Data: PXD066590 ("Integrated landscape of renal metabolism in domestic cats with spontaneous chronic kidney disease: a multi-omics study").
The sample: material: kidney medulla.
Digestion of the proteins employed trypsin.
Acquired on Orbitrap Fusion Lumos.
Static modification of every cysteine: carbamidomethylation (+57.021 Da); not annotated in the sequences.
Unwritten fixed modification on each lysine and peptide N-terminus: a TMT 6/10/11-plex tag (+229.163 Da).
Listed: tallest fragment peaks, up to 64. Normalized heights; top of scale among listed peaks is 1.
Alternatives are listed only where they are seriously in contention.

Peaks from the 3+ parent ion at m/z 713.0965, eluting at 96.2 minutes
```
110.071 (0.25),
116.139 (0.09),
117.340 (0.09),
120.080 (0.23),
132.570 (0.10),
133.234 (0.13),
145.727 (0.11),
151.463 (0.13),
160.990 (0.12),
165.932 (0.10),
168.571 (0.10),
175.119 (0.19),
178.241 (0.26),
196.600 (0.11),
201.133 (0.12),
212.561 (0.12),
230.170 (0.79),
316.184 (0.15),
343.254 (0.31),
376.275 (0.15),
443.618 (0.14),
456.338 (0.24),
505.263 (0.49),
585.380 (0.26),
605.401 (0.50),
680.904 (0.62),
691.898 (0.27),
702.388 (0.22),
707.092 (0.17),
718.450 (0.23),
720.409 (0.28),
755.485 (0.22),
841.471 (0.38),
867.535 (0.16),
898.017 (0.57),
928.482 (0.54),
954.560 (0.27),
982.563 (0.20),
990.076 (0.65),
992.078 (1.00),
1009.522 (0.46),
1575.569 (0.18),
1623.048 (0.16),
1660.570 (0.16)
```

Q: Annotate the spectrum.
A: 175.119 (y1); 702.388 (y6); 928.482 (y8); 691.898 (y10(2+)); 720.409 (y11(2+)); 841.471 (y13(2+)); 898.017 (y14(2+)); 343.254 (b1); 456.338 (b2); 585.380 (b3); 755.485 (b5); 605.401 (b7(2+)); 718.450 (b9(2+)); 867.535 (b12(2+)); 707.092 (precursor-H2O(3+)); 230.170 (tag ion)

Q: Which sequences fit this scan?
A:
1) LLELGPKPEVAQQTR (0.99)